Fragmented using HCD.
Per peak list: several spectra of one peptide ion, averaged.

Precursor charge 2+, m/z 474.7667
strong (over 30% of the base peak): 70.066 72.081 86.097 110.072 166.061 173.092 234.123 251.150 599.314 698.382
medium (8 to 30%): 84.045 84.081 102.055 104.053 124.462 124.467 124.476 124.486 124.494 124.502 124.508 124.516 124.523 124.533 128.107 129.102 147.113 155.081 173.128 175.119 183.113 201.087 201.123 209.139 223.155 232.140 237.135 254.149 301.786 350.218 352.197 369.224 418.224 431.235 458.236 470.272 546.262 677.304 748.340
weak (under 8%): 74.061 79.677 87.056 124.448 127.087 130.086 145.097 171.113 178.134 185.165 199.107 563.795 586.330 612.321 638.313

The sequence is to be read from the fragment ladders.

The precursor is at m/z 474.7667, its charge is 2+, and its neutral mass is 947.519 Da.

The y-ion series, read from the C-terminus, with a start of 19.018 (water plus a proton):
y1 175.119: +156.101 = R
y3 369.224: +194.105 = possibly P + P
y4 470.272: +101.048 = T
y5 599.314: +129.042 = E
y6 698.382: +99.068 = V
Going from the last y ion to the whole peptide (MH+): 250.14 = tentatively H + L/I, order unknown

From the N-terminus, the b series, with one proton (1.007) as its origin:
b2 251.150: +250.143 = tentatively H + L/I, order unknown
b3 350.218: +99.068 = V

The steps fix <gap 250.143>VET<gap 194.105>R, where a mass stands for residues that they leave open.

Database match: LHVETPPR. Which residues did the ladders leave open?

The gap of 250.143 is LH, calculated 250.143.
The gap of 194.105 is PP, calculated 194.106.
Peptide mass: 947.519 Da (calculated).

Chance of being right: 99%
Identified fragments:
* 251.150 = b2
* 70.066 = immonium P
* 72.081 = immonium V
* 698.382 = y6
* 110.072 = immonium H
* 86.097 = immonium L/I
* 599.314 = y5
* 223.155 = a2
* 470.272 = y4
* 175.119 = y1
* 350.218 = b3
* 418.224 = y7 2+
* 102.055 = immonium E
* 237.135 = internal-HV
* 209.139 = internal-HV-CO
* 369.224 = y3
* 352.197 = y3-NH3
* 84.045 = immonium E-H2O
* 74.061 = immonium T
* 171.113 = internal-TP-CO
* 199.107 = internal-TP